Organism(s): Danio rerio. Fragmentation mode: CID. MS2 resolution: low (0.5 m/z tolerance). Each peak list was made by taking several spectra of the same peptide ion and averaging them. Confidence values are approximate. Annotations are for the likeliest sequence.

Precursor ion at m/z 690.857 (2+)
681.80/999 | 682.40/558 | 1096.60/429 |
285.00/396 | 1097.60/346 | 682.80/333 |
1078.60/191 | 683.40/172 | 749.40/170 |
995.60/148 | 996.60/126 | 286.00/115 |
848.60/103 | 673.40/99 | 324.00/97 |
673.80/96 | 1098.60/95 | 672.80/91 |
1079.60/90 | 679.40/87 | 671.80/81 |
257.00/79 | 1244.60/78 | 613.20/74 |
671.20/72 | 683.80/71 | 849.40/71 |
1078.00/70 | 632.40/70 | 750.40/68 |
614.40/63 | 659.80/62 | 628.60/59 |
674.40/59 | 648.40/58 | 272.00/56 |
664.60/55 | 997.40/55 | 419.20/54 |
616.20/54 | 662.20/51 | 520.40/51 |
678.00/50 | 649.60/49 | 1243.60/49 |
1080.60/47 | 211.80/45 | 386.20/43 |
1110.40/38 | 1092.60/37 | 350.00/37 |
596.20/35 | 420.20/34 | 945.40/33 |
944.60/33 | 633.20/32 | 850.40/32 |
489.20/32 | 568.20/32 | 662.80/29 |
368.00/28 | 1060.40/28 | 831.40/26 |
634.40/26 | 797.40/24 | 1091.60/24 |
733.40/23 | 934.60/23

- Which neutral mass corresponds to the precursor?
  Subtract 1.00728 from the m/z and multiply the result by 2: 1379.699 Da.

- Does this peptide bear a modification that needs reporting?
  Negative.

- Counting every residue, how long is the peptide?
  Residue count: 11.

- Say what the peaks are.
    681.80 prec-H2O^2
  1096.60 y9
  285.00 b2
  1097.60 y9 13C
  1078.60 y9-H2O
  749.40 y6
  995.60 y8
  848.60 y7
  1079.60 y9-H2O 13C
  849.40 y7 13C
  632.40 b5
  750.40 y6 13C
  648.40 y5
  272.00 y2
  419.20 y3
  520.40 y4
  1243.60 y10
  386.20 b3
  1092.60 b9-NH3
  945.40 b8-NH3
  944.60 b8-H2O
  831.40 y7-NH3
  1091.60 b9-H2O
  733.40 b6

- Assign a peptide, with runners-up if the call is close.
  1. HFTFVTQTFPR (99%)

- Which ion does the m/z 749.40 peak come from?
  The peak at m/z 749.40 belongs to y6, i.e. the last 6 residues (TQTFPR), charge 1+.